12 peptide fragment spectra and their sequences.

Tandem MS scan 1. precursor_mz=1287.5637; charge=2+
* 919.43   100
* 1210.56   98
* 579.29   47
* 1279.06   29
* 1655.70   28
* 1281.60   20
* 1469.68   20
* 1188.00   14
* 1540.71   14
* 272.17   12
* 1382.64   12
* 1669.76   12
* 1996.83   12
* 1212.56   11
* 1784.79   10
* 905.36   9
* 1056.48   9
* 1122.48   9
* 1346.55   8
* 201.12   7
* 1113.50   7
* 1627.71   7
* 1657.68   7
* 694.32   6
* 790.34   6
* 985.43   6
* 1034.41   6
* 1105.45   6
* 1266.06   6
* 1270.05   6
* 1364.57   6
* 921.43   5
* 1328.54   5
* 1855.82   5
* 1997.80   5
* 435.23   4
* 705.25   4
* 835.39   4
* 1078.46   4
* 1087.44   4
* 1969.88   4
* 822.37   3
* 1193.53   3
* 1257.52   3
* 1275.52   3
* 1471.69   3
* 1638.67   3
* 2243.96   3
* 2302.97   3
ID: TVMSGENADEASTAPGHPQDGSYPR 99%
Annotation: 272.17 [y2], 435.23 [y3], 579.29 [y5], 694.32 [y6], 822.37 [y7], 919.43 [y8], 1056.48 [y9], 1113.50 [y10], 1210.56 [y11], 1281.60 [y12], 1382.64 [y13], 1469.68 [y14], 1540.71 [y15], 1669.76 [y16], 835.39 [y16(2+)], 1784.79 [y17], 1855.82 [y18], 1969.88 [y19], 985.43 [y19(2+)], 1078.46 [y21(2+)], 201.12 [b2], 790.34 [b8], 905.36 [b9], 1034.41 [b10], 1105.45 [b11], 1364.57 [b14], 1655.70 [b17], 2302.97 [b23], 1193.53 [y11-NH3], 1087.44 [b11-H2O], 1275.52 [b13-H2O], 1346.55 [b14-H2O], 1638.67 [b17-NH3], 1627.71 [a17], 1279.06 [precursor-NH3(2+)]

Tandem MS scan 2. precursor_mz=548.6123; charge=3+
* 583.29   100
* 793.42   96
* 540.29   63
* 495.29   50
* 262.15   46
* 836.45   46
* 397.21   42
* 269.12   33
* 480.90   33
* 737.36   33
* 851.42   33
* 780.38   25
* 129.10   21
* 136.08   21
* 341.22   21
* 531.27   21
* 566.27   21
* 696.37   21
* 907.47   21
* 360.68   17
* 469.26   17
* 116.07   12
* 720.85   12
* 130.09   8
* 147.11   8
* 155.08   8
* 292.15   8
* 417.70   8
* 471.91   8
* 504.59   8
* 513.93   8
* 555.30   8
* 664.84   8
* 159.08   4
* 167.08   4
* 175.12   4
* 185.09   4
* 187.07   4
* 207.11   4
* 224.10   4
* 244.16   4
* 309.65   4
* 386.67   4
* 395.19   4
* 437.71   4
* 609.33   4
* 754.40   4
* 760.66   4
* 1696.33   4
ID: RTPNNPGNPSNPGPPK 99%
Annotation: 147.11 [y1], 244.16 [y2], 341.22 [y3], 495.29 [y5], 609.33 [y6], 696.37 [y7], 793.42 [y8], 397.21 [y8(2+)], 907.47 [y9], 531.27 [y11(2+)], 469.26 [b4], 583.29 [b5], 292.15 [b5(2+)], 737.36 [b7], 851.42 [b8], 129.10 [y1-H2O], 130.09 [y1-NH3], 566.27 [b5-NH3], 360.68 [b7-NH3(2+)], 417.70 [b8-NH3(2+)], 555.30 [a5], 155.08 [PG internal], 167.08 [PS-H2O internal], 185.09 [PS internal], 269.12 [NPG internal]

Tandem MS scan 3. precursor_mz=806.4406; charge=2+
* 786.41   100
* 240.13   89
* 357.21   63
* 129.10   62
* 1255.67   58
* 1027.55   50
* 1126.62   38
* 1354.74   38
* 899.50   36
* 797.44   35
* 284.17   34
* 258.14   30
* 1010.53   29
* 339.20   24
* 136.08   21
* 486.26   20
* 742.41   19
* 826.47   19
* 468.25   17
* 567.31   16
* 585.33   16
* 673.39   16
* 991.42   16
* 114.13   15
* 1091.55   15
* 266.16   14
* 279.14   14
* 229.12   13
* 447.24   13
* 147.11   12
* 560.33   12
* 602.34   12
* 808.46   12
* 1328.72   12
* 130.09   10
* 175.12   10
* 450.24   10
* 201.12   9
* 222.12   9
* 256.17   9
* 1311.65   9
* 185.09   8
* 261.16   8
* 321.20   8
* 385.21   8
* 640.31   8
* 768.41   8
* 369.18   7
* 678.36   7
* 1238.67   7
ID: EKVEVQLPELYHK 99%
Annotation: 147.11 [y1], 284.17 [y2], 447.24 [y3], 560.33 [y4], 786.41 [y6], 899.50 [y7], 1027.55 [y8], 1126.62 [y9], 1255.67 [y10], 1354.74 [y11], 258.14 [b2], 357.21 [b3], 486.26 [b4], 585.33 [b5], 826.47 [b7], 1328.72 [b11], 129.10 [y1-H2O], 130.09 [y1-NH3], 266.16 [y2-H2O], 768.41 [y6-H2O], 1010.53 [y8-NH3], 240.13 [b2-H2O], 339.20 [b3-H2O], 468.25 [b4-H2O], 567.31 [b5-H2O], 808.46 [b7-H2O], 797.44 [precursor-H2O(2+)], 201.12 [VE-CO internal], 229.12 [VE internal], 640.31 [PELYH internal], 136.08 [imm(Y)]

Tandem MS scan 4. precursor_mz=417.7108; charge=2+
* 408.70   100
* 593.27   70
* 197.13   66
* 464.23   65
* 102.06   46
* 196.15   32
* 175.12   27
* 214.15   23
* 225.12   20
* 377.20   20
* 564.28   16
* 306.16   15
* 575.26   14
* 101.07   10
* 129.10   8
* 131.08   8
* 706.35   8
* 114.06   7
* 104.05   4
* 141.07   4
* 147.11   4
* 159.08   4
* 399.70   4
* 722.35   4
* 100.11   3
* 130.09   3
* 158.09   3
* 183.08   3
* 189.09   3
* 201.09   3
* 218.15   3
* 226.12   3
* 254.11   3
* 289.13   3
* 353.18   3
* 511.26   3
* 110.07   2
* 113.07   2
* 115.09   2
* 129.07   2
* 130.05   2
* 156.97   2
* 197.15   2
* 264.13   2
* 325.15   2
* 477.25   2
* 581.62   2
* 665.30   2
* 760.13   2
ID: QLESAMR 99%
Annotation: 175.12 [y1], 306.16 [y2], 377.20 [y3], 464.23 [y4], 593.27 [y5], 158.09 [y1-NH3], 575.26 [y5-H2O], 225.12 [b2-NH3], 353.18 [b3-H2O], 101.07 [a1], 214.15 [a2], 408.70 [precursor-H2O(2+)], 131.08 [SA-CO internal], 141.07 [SA-H2O internal], 159.08 [SA internal], 102.06 [imm(E)], 104.05 [imm(M)]

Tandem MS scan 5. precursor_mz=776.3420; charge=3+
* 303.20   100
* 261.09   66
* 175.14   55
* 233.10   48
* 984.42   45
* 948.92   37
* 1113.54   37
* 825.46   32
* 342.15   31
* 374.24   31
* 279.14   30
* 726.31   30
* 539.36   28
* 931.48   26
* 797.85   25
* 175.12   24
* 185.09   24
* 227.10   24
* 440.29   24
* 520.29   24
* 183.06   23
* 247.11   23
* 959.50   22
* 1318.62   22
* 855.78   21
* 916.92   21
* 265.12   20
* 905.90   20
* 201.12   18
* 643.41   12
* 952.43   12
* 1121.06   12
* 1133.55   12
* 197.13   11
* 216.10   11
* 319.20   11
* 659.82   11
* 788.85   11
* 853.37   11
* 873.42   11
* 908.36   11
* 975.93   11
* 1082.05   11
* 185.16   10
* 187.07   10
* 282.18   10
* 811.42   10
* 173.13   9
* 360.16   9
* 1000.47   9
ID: EMVASSQEM[Oxidation]GQDFDHVTMLR 90%
Annotation: 175.12 [y1], 520.29 [y4], 1133.55 [y9], 1318.62 [y11], 659.82 [y11(2+)], 797.85 [y13(2+)], 948.92 [y16(2+)], 984.42 [y17(2+)], 261.09 [b2], 360.16 [b3], 788.85 [y13-H2O(2+)], 853.37 [y14-NH3(2+)], 916.92 [y16-CH4SO(2+)], 975.93 [y17-NH3(2+)], 342.15 [b3-H2O], 233.10 [a2]

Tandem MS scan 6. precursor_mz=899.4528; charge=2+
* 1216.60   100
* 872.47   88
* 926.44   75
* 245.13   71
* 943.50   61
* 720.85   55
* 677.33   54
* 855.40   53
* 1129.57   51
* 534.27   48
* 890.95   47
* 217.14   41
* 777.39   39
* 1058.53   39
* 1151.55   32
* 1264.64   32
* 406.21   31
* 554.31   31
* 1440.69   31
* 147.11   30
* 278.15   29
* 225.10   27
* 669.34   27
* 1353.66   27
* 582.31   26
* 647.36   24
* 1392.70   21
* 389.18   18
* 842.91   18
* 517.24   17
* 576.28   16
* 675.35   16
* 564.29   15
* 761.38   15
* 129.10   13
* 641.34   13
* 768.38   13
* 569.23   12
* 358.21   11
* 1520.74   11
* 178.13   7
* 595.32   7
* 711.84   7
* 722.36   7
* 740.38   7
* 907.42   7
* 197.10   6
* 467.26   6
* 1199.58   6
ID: LMISHSADAPQIQQMK 99%
Annotation: 147.11 [y1], 278.15 [y2], 406.21 [y3], 534.27 [y4], 647.36 [y5], 872.47 [y7], 943.50 [y8], 1058.53 [y9], 1129.57 [y10], 1216.60 [y11], 1353.66 [y12], 677.33 [y12(2+)], 1440.69 [y13], 720.85 [y13(2+)], 777.39 [y14(2+)], 842.91 [y15(2+)], 245.13 [b2], 358.21 [b3], 582.31 [b5], 669.34 [b6], 740.38 [b7], 855.40 [b8], 926.44 [b9], 1151.55 [b11], 576.28 [b11(2+)], 1264.64 [b12], 1392.70 [b13], 1520.74 [b14], 129.10 [y1-H2O], 389.18 [y3-NH3], 517.24 [y4-NH3], 1199.58 [y11-NH3], 711.84 [y13-H2O(2+)], 768.38 [y14-H2O(2+)], 564.29 [b5-H2O], 722.36 [b7-H2O], 217.14 [a2], 554.31 [a5], 890.95 [precursor-NH3(2+)], 197.10 [SH-CO internal], 225.10 [SH internal], 467.26 [PQIQ internal], 595.32 [PQIQQ internal]

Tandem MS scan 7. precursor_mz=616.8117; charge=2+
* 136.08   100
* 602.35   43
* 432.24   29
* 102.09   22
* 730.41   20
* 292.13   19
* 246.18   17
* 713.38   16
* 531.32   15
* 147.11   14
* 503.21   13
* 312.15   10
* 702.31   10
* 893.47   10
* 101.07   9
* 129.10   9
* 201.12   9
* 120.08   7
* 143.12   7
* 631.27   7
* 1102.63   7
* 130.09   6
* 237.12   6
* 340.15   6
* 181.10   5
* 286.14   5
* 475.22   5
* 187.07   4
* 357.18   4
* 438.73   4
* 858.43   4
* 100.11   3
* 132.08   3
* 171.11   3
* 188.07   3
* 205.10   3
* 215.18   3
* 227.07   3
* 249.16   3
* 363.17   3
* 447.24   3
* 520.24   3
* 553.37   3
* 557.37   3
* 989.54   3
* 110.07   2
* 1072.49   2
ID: [Gln->pyro-Glu]-QDIYQAVGEVK 99%
Annotation: 147.11 [y1], 246.18 [y2], 432.24 [y4], 531.32 [y5], 602.35 [y6], 730.41 [y7], 893.47 [y8], 447.24 [y8(2+)], 227.07 [b2], 340.15 [b3], 503.21 [b4], 631.27 [b5], 702.31 [b6], 129.10 [y1-H2O], 130.09 [y1-NH3], 713.38 [y7-NH3], 438.73 [y8-NH3(2+)], 989.54 [y9-NH3], 312.15 [a3], 475.22 [a4], 143.12 [AV-CO internal], 171.11 [AV internal], 187.07 [GE internal], 286.14 [VGE internal], 292.13 [YQ internal], 357.18 [AVGE internal], 363.17 [YQA internal], 520.24 [DIYQ internal], 101.07 [imm(Q)], 136.08 [imm(Y)]

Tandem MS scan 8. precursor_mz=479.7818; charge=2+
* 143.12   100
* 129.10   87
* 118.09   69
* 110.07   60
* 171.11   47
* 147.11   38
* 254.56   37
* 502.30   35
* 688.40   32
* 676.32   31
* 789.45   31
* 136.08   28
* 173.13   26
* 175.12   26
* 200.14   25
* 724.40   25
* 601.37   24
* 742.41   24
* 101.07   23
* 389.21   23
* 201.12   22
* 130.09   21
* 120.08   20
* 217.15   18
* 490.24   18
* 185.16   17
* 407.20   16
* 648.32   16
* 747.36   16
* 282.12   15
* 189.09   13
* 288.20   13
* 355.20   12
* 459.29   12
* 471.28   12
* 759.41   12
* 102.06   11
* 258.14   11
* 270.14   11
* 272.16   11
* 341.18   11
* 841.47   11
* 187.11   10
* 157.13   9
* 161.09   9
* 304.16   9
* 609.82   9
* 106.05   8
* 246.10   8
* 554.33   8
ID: AKPSGISTVV 90%
Annotation: 118.09 [y1], 217.15 [y2], 759.41 [y8], 200.14 [b2], 554.33 [b6], 742.41 [b8], 841.47 [b9], 724.40 [b8-H2O], 471.28 [precursor-NH3(2+)]

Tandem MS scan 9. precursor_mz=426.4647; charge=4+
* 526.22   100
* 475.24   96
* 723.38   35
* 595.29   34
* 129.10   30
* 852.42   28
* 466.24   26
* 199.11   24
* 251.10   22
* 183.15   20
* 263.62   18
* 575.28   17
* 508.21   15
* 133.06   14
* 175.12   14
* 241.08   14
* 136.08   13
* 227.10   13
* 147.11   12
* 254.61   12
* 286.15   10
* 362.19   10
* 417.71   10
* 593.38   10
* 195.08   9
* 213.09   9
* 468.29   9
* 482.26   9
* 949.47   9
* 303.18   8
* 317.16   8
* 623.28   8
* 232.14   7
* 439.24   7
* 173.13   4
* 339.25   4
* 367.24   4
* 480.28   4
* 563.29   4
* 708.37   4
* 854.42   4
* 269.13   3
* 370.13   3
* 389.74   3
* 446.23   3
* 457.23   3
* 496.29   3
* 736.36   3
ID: EEERPLPEKEYQR 99%
Annotation: 175.12 [y1], 303.18 [y2], 466.24 [y3], 595.29 [y4], 723.38 [y5], 362.19 [y5(2+)], 852.42 [y6], 949.47 [y7], 475.24 [y7(2+)], 317.16 [y7(3+)], 439.24 [y10(3+)], 482.26 [y11(3+)], 286.15 [y2-NH3], 241.08 [b2-H2O], 370.13 [b3-H2O], 526.22 [b4-H2O], 263.62 [b4-H2O(2+)], 623.28 [b5-H2O], 736.36 [b6-H2O], 417.71 [b7-NH3(2+)], 199.11 [PE-CO internal], 227.10 [PE internal], 367.24 [RPL internal], 496.29 [ERPL internal], 136.08 [imm(Y)]

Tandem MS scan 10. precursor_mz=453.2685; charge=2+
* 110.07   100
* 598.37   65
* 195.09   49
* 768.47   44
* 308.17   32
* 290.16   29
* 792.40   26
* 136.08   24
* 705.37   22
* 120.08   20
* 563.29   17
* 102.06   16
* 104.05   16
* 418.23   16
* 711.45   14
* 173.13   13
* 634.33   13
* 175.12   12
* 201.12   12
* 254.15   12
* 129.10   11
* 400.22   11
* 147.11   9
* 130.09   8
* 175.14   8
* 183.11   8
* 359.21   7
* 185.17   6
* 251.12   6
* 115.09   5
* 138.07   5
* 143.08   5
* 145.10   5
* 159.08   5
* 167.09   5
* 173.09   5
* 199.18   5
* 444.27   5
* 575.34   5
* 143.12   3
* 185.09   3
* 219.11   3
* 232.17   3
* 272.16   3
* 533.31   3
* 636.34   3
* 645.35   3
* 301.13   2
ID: HGLPGVGLR 95%
Annotation: 175.12 [y1], 598.37 [y6], 711.45 [y7], 768.47 [y8], 195.09 [b2], 308.17 [b3], 290.16 [b3-H2O], 167.09 [a2], 444.27 [precursor-H2O(2+)], 254.15 [PGV internal], 110.07 [imm(H)]

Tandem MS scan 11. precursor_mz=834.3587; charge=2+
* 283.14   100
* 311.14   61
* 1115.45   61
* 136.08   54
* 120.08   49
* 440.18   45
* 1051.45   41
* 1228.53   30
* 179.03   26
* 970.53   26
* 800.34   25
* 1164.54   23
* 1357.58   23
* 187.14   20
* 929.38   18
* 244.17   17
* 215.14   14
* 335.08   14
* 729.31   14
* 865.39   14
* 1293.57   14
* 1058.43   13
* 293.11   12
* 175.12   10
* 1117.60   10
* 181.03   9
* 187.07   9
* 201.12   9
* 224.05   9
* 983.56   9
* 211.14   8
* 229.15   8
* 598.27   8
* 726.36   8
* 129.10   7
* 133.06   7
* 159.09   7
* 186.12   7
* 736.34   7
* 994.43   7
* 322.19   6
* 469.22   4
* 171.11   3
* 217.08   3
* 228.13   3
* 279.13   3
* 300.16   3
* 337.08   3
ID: FYELGEEAMEM[Oxidation]FR 99%
Annotation: 175.12 [y1], 322.19 [y2], 469.22 [y3], 598.27 [y4], 729.31 [y5], 800.34 [y6], 929.38 [y7], 1058.43 [y8], 1115.45 [y9], 1228.53 [y10], 1357.58 [y11], 311.14 [b2], 440.18 [b3], 736.34 [y6-CH4SO], 865.39 [y7-CH4SO], 994.43 [y8-CH4SO], 1051.45 [y9-CH4SO], 1164.54 [y10-CH4SO], 283.14 [a2], 171.11 [LG internal], 187.07 [GE internal], 293.11 [YE internal], 300.16 [ELG internal], 120.08 [imm(F)], 136.08 [imm(Y)]

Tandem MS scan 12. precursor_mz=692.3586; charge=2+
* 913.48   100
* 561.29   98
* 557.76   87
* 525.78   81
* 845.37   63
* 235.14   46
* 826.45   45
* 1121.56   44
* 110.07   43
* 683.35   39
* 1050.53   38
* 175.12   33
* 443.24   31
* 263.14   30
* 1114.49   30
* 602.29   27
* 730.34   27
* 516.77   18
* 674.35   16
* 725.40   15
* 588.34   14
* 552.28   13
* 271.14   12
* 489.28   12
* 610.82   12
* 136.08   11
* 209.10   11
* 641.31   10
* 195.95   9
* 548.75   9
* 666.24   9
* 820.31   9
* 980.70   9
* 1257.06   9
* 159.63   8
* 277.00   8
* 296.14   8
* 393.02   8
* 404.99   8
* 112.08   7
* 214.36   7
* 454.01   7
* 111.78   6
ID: YVAHSTHVTNVR 99%
Annotation: 175.12 [y1], 489.28 [y4], 588.34 [y5], 725.40 [y6], 826.45 [y7], 913.48 [y8], 1050.53 [y9], 525.78 [y9(2+)], 1121.56 [y10], 561.29 [y10(2+)], 610.82 [y11(2+)], 263.14 [b2], 516.77 [y9-H2O(2+)], 552.28 [y10-H2O(2+)], 641.31 [b6-H2O], 235.14 [a2], 683.35 [precursor-H2O(2+)], 209.10 [AH internal], 296.14 [AHS internal], 110.07 [imm(H)], 136.08 [imm(Y)]

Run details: Source organism: Mus musculus. Proteolysis was carried out with trypsin. Instrument | Q Exactive.